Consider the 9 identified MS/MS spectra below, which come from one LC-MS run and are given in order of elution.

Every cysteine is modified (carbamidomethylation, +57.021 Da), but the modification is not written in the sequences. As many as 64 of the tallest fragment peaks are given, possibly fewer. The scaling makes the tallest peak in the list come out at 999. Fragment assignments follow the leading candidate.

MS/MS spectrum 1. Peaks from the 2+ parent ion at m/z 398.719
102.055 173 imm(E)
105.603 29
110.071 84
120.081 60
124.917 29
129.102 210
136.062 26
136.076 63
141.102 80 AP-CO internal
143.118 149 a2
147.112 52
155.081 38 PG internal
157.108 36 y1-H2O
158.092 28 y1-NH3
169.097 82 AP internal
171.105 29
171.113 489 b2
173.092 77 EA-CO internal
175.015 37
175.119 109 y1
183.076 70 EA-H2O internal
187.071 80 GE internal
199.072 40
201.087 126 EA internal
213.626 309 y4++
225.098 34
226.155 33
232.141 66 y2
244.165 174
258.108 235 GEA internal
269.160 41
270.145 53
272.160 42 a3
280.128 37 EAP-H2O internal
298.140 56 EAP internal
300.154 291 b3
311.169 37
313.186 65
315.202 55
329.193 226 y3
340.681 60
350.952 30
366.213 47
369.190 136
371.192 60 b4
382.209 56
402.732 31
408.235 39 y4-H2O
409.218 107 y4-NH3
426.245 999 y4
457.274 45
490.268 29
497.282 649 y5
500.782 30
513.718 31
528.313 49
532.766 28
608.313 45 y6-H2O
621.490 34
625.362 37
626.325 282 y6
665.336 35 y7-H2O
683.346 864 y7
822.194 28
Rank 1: LGEAPPGR, confident, 99%
Calculated mass: 795.4239 Da
Share of listed intensity explained: 76%
Backbone bonds with an ion: 7 of 7
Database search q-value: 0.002
Order taken from the database: none

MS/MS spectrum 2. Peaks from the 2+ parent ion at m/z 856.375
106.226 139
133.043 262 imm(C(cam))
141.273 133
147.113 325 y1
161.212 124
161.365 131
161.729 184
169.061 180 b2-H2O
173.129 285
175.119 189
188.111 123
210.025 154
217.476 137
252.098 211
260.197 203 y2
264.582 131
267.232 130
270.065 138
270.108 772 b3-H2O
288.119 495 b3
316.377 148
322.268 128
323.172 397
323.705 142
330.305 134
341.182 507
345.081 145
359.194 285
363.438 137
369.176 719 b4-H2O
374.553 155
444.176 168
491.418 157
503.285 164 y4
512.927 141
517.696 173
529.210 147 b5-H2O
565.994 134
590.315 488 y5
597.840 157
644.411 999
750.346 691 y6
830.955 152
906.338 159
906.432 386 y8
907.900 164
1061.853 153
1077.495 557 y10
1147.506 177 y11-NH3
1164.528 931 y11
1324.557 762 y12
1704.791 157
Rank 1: EGTVCSGNGVCSNELK picked at isotope +1, confident, 99%
Calculated mass: 1709.7349 Da
Share of listed intensity explained: 51%
Backbone bonds with an ion: 10 of 15
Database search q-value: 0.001
Order taken from the database: E1-T3, G7-N8, G9-V10, N13-E14

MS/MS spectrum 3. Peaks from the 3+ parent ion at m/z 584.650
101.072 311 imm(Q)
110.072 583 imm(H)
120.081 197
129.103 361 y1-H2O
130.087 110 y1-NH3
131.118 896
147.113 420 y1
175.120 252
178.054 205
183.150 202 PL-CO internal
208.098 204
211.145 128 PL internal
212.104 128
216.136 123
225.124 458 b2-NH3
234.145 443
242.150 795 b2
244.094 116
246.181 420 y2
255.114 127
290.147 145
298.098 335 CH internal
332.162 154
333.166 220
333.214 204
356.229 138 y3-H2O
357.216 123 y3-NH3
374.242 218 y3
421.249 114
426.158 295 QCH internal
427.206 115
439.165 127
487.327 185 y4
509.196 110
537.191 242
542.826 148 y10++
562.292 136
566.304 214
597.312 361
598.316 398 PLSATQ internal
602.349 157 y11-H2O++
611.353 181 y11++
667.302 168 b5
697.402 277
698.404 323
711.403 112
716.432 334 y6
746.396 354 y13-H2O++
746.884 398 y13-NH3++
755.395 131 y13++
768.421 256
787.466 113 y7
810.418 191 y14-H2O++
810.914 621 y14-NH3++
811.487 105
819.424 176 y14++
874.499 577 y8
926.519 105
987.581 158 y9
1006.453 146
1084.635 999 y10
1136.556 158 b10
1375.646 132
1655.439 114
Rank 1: LQQCHPLSATQIQVK picked at isotope +1, confident, 99%
Calculated mass: 1749.9196 Da
Share of listed intensity explained: 62%
Backbone bonds with an ion: 13 of 14
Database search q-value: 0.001
Source protein: Spectrin alpha chain, non-erythrocytic 1 (SPTAN1, A0A0B8RZ36)
Order taken from the database: Q3-C4

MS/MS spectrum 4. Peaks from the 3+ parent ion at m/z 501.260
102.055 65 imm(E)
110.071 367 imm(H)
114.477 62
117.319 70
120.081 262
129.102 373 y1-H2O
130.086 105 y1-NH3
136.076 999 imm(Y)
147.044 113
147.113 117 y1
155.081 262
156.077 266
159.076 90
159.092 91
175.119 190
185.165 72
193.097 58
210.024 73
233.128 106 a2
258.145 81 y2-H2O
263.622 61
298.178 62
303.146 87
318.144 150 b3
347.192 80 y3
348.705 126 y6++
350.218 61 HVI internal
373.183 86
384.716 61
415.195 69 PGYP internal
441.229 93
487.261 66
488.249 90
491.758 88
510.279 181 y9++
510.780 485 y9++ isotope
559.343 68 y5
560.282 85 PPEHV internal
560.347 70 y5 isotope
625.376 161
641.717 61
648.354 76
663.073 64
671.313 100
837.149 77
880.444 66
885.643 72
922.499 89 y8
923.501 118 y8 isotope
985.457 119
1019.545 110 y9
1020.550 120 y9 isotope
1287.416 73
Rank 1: YPGYPPEHVIAEK picked at isotope +2, confident, 99%
Calculated mass: 1498.7456 Da
Share of listed intensity explained: 56%
Backbone bonds with an ion: 7 of 12
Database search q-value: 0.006
Source protein: Inward rectifier potassium channel 16 (KCNJ16, A0A8D0P7X0)
Order taken from the database: Y1-G3, P6-E7, V9-I10, A11-E12

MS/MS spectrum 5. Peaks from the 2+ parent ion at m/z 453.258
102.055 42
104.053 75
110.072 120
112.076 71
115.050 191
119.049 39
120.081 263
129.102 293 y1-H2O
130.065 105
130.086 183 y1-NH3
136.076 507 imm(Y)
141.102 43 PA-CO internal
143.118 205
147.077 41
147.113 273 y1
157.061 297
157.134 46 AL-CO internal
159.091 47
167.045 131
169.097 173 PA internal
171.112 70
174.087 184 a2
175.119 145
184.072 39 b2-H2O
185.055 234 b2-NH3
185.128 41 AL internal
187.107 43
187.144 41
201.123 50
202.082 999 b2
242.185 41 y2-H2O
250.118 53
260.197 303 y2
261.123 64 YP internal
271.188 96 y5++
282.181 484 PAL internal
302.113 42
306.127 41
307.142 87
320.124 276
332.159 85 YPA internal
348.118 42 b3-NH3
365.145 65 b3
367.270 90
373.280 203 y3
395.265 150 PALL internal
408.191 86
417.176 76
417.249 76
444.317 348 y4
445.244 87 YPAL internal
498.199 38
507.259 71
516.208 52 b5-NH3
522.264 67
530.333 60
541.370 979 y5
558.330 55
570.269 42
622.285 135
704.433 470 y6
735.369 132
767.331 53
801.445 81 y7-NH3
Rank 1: SNYPALLK, confident, 99%
Calculated mass: 904.5018 Da
Share of listed intensity explained: 65%
Backbone bonds with an ion: 6 of 7
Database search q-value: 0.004
Source protein: Voltage-dependent calcium channel gamma-5 subunit (A0A4X1STE9)
Order taken from the database: S1-N2

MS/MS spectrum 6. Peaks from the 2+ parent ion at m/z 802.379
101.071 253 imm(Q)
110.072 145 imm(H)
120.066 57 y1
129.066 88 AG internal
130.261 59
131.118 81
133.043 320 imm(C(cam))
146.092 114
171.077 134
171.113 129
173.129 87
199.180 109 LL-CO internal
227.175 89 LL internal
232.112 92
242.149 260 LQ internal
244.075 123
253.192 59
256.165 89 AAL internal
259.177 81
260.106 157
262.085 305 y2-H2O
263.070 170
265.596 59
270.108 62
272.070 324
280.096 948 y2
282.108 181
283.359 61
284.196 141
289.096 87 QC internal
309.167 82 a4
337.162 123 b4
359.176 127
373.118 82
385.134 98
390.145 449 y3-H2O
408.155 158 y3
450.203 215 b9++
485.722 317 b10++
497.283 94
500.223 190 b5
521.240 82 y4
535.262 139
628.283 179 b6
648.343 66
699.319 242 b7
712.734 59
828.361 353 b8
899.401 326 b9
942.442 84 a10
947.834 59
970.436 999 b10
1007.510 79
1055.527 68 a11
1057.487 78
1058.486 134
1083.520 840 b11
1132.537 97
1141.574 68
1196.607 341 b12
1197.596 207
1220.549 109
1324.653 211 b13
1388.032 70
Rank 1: AAGHYQAEAALLQCT, confident, 99%
Calculated mass: 1602.7460 Da
Share of listed intensity explained: 69%
Backbone bonds with an ion: 11 of 14
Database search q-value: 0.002
Source protein: Beta-galactosidase (lacZ, P00722)
Order taken from the database: A1-H4

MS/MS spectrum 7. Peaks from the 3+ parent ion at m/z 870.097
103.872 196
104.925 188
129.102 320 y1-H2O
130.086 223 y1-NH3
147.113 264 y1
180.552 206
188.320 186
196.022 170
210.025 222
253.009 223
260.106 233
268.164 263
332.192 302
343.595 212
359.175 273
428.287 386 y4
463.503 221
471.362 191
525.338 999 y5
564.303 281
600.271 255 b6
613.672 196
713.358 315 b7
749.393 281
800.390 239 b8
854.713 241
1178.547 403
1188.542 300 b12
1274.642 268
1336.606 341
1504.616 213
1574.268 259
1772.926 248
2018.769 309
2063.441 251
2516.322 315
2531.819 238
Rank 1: GRSPSDISSDVSIQM[Oxidation]TQNYPPAIK picked at isotope +1, fairly confident, 90%
Calculated mass: 2606.2646 Da
Share of listed intensity explained: 32%
Backbone bonds with an ion: 7 of 23
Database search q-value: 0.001
Order taken from the database: G1-D6, S9-S12, I13-Y19, P21-I23

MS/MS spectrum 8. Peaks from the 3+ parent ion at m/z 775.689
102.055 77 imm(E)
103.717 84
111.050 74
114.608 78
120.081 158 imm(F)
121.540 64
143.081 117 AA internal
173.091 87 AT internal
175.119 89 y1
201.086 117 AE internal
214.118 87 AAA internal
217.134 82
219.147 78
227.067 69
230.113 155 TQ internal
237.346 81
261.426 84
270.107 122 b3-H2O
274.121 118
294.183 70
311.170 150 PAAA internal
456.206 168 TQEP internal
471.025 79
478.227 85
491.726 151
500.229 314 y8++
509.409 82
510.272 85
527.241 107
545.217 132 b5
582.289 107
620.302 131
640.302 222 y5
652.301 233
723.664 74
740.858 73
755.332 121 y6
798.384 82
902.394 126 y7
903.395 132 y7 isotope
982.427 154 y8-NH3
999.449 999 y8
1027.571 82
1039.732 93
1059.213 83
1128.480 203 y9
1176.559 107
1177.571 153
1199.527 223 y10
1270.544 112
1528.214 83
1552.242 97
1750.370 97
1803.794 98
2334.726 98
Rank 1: DATQEPTPAAAAAEPFDNSTYR picked at isotope +2, fairly confident, 90%
Calculated mass: 2322.0400 Da
Share of listed intensity explained: 55%
Backbone bonds with an ion: 8 of 21
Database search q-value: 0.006
Order taken from the database: D1-E5, P6-A12, N18-Y21

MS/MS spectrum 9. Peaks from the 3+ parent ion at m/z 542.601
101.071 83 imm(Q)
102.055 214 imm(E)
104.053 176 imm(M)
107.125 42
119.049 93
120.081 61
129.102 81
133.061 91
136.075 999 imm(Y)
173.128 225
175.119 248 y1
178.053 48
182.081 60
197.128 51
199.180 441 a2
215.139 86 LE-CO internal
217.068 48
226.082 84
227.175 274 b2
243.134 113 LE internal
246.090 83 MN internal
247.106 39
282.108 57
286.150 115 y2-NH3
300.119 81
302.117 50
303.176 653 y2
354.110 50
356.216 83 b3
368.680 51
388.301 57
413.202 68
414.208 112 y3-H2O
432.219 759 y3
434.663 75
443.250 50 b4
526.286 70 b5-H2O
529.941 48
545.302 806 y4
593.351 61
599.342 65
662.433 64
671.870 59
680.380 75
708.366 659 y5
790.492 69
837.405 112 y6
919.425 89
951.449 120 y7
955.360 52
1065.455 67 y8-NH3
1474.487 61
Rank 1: LLESTMNEYIEQR, confident, 99%
Calculated mass: 1624.7767 Da
Share of listed intensity explained: 75%
Backbone bonds with an ion: 10 of 12
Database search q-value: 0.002
Order taken from the database: T5-M6

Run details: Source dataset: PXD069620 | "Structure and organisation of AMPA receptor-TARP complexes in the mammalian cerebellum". Sample from Sus scrofa domesticus. Native AMPA receptor complexes were purified from pig cerebellar synaptosomes with a GluA4-selective nanobody and analysed by label-free semi-quantitative proteomics to define core subunit and auxiliary subunit (TARP) composition. Triplicate purifications compared digitonin solubilisation, solubilisation with LMNG, and digitonin solubilisation after immunodepletion of GluA2. Conditions of this sample: material: cerebellar synaptosome AMPA receptor complexes; treatment: GluA4 nanobody (Nb74) pull-down. Protein digestion was performed with trypsin. MS2 spectra: HCD, acquired on Q Exactive Plus.